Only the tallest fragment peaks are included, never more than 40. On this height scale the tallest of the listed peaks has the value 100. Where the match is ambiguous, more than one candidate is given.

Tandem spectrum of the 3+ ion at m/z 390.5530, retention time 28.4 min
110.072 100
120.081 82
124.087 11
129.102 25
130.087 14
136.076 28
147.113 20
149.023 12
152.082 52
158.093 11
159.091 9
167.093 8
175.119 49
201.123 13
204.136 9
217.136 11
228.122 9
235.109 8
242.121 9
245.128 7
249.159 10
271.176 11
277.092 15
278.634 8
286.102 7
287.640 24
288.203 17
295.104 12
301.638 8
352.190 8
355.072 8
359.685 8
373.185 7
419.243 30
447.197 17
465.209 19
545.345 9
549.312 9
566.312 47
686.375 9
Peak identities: no assignments
Best candidate: not identified

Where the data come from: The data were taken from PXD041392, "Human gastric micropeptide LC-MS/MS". Sample species: Homo sapiens. Peptides were produced with trypsin as the protease. Recorded with HCD fragmentation (instrument: Orbitrap Fusion Lumos).